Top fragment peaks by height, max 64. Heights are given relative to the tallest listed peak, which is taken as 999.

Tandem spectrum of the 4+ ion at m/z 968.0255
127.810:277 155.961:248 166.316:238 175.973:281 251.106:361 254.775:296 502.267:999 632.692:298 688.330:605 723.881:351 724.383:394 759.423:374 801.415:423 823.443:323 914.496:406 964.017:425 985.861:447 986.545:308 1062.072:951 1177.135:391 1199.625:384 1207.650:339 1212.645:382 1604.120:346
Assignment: SYIDKARELGEALAQTPEIQSIKAAEAAILADPETR
Confidence in the match: very likely
PTMs: none | Formula: C168H278N46O58 | Explained intensity: 57% | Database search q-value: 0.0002 | Observed mass: 3868.073 Da | Residues the ladder does not order: S1-Y2, I3-L13, A14-Q15, P17-I22, K23-A28, A31-D32, P33-R36
Fragment annotation: 502.27 -> y4, 688.33 -> y6 +AD, 801.42 -> y7 +L, 914.50 -> y8 +I, 1062.07 -> y20++, 251.11 -> b2 +SY, 723.88 -> b13++, 823.44 -> b15++ +AQ, 1207.65 -> b22++, 985.86 -> b28+++, 724.38 -> b13++ isotope

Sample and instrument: Source species: Acididesulfobacillus acetoxydans. Sample details: strain: DSM 29876; material: cells; medium: anoxic basal medium with glycerol and yeast extract; time: mid-exponential phase; treatment: sulfate as electron acceptor (20 mM sulfate). Peptides were produced with trypsin as the protease. Fragmentation by HCD; spectra measured on Orbitrap Exploris 480.